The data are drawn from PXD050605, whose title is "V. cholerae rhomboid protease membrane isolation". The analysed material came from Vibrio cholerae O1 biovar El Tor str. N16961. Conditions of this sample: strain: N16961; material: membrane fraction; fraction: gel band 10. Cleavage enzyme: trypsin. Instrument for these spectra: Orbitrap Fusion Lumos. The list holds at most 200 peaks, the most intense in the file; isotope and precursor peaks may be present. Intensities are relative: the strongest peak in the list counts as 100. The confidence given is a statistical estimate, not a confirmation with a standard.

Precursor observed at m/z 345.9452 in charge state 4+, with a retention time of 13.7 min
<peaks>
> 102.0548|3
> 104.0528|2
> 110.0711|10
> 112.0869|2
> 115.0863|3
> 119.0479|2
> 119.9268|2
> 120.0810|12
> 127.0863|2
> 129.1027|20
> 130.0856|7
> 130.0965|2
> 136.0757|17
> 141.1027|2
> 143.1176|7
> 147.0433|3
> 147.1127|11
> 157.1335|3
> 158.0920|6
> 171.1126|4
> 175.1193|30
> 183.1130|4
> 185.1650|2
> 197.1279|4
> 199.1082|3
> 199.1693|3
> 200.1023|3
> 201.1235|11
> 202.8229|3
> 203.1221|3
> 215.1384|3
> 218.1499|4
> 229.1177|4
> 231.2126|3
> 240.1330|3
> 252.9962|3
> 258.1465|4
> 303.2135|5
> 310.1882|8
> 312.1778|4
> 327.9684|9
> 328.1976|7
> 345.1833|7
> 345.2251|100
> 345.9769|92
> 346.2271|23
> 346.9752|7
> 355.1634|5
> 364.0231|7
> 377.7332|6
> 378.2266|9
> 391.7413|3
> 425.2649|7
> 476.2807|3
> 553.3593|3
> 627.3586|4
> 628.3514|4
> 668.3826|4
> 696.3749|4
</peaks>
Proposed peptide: KENIDLDKIHR [99%]
Monoisotopic mass: 1379.7521 Da
Precursor mass error: -0.3 ppm
Share of listed intensity explained: 15%
Bond coverage: 6 of 10
Protein: Ribonucleoside-diphosphate reductase (VC_1256, Q9KSK0)
Location: 14-24
Protein's organism: Vibrio cholerae
Order not fixed by the main ion series: K1-E2, N3-L6
Identified fragments: 102.0548 Imm-E, 110.0711 Imm-H, 112.0869 Imm-R-NH3, 158.0920 y_1-NH3, 175.1193 y_1, 240.1330 b_2-H2O, 258.1465 b_2, 312.1778 y_2, 355.1634 b_3-NH3, 425.2649 y_3, 553.3593 y_4, 668.3826 y_5